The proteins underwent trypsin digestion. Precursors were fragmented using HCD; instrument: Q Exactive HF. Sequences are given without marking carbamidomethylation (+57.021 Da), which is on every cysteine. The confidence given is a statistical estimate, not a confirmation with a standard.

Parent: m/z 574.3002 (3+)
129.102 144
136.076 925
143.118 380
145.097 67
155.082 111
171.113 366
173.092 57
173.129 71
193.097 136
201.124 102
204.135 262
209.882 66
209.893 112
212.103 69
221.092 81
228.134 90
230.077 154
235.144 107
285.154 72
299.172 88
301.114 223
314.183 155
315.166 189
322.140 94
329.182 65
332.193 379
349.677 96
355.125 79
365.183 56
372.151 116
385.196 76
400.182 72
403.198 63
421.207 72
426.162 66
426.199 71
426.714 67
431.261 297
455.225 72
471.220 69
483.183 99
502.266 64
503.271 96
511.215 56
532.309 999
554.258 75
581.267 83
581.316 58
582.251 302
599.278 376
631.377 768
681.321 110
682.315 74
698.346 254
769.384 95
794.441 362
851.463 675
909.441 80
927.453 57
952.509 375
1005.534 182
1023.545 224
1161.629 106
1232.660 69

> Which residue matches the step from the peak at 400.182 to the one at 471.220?
A difference of 71.038 is observed; it matches alanine (A), residue mass 71.037.

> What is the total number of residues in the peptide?
Residue count: 18.

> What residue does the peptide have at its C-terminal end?
Lysine, i.e. K.

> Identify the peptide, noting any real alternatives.
VANDAAGVATGYVTVQGK (high)

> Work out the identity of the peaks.
204.135 y2, 332.193 y3, 431.261 y4, 532.309 y5, 631.377 y6, 794.441 y7, 851.463 y8, 952.509 y9, 1023.545 y10, 171.113 b2, 285.154 b3, 400.182 b4, 471.220 b5, 599.278 b7, 698.346 b8, 769.384 b9, 927.453 b11, 129.102 y1-H2O, 314.183 y3-H2O, 315.166 y3-NH3, 1005.534 y10-H2O, 503.271 y10-H2O 2+, 1161.629 y12-H2O, 581.316 y12-H2O 2+, 1232.660 y13-H2O, 581.267 b7-H2O, 582.251 b7-NH3, 681.321 b8-NH3, 909.441 b11-H2O, 143.118 a2, 145.097 int AT-CO, 155.082 int AT-H2O, 173.092 int AT, 173.129 int VT-CO, 193.097 int GY-CO, 201.124 int VT, 221.092 int GY, 228.134 int VQ, 230.077 int ND, 299.172 int AAGV, 301.114 int AND, 322.140 int TGY, 329.182 int TVQ, 372.151 int ANDA, 421.207 int TGYV, 136.076 imm. Y

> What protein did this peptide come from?
Flagellin (fliC, Q0JYN2), residues 288 to 305.

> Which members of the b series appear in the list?
b2, b3, b4, b5, b7, b8, b9 and b11.

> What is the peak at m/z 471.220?
m/z 471.220 is labelled b5, which refers to the first 5 residues (VANDA), charge 1+.